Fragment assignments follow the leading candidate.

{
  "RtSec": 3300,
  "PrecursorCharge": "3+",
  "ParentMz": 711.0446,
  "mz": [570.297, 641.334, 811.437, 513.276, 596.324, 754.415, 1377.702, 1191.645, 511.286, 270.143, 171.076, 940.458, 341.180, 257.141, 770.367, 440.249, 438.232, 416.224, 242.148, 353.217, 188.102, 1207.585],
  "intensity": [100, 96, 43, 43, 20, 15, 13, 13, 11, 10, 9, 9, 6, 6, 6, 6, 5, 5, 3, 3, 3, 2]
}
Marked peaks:
mz,ion
570.297,y6
641.334,y7
811.437,b10
513.276,y5
596.324,y13(2+)
754.415,b9
1377.702,b16
1191.645,y13
511.286,b6
270.143,int P[+15.9949]GV
171.076,int P[+15.9949]G
940.458,b11
341.180,b4
257.141,y5(2+)
440.249,b5
438.232,int P[+15.9949]GPIG
416.224,y4
242.148,int GIA
1207.585,b14
Putative peptide: GIP[+15.9949]GVAGSVGEP[+15.9949]GPIGIAGPP[+15.9949]GAR (speculative, 35%); alternatively GLP[+15.9949]GVAGSVGEP[+15.9949]GPLGIAGPP[+15.9949]GAR (speculative, 35%)
Observed mass: 2130.112 Da

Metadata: The protein sample was treated with trypsin for digestion. For these measurements the instrument was Q Exactive HF.